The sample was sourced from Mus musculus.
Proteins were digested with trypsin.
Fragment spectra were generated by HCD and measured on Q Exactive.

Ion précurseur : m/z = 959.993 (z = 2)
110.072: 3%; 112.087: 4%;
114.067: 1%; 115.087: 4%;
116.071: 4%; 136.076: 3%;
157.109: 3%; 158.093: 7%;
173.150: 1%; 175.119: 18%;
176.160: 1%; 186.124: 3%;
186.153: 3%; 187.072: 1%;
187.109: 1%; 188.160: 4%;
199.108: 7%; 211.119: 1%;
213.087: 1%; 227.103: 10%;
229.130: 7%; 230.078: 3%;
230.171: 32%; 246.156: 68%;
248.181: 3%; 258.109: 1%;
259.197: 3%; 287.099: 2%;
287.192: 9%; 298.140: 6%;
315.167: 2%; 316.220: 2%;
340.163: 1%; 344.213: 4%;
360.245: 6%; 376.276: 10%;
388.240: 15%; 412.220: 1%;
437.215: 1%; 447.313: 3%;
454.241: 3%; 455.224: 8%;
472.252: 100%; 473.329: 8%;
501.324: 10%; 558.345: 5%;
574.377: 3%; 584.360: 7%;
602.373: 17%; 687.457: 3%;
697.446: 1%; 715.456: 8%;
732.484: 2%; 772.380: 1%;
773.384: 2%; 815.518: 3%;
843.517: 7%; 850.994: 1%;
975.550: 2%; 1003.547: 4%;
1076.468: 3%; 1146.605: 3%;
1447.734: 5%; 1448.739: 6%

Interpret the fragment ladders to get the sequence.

From precursor m/z 959.993 and charge 2+, the neutral mass comes to 1917.971 Da.

Start at 19.018 (water plus a proton) and follow the y series from the C-terminus:
y1 175.119: +156.101 = R
y2 246.156: +71.037 = A
y4 472.252: +226.096 = possibly E + P
y(n) 773.384: +301.132 = a gap that this step does not resolve
y(n) 1076.468: +303.084 = a gap that this step does not resolve
Last y -> MH+ (whole peptide): 842.51 = a gap that this step does not resolve

b ladder as read from the N-terminus, with a proton (1.007) as the base:
b1 287.192: +286.185 = G with the terminal +229.16
b2 388.240: +101.048 = T
b3 501.324: +113.084 = L/I
b4 602.373: +101.049 = T
b5 715.456: +113.083 = L/I
b6 843.517: +128.061 = Q
b7 1003.547: +160.030 = C(+57.02)
b8 1146.605: +143.058 = E(+14.02)
b(n) 1447.734: +301.129 = a gap that this step does not resolve

Combined: (+229.16)-GTLTLQC(+57.02)E(+14.02){301.129}{226.096}AR. These steps give only the mass of each gap. L = Leu or Ile.

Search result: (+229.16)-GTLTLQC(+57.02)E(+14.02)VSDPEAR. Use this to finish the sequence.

VSD accounts for the 301.129 gap (calc. 301.127).
PE accounts for the 226.096 gap (calc. 226.095).
Its calculated mass is 1917.967 Da, and the precursor gives 1917.971.

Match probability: 0.90
Assigned peaks: 112.087 Imm-R-NH3 | 157.109 y1-H2O | 158.093 y1-NH3 | 175.119 y1 | 187.109 VS internal | 199.108 PE-CO internal | 213.087 DP internal | 227.103 PE internal | 229.130 y2-NH3 | 230.171 intact tag | 246.156 y2 | 259.197 a1 | 287.192 b1 | 298.140 PEA internal | 360.245 a2 | 388.240 b2 | 454.241 y4-H2O | 455.224 y4-NH3 | 472.252 y4 | 473.329 a3 | 501.324 b3 | 574.377 a4 | 584.360 b4-H2O | 602.373 b4 | 687.457 a5 | 697.446 b5-H2O | 715.456 b5 | 773.384 y7 | 815.518 a6 | 843.517 b6 | 975.550 a7 | 1003.547 b7 | 1076.468 y9 | 1146.605 b8 | 1447.734 b11 | 1448.739 b11 iso1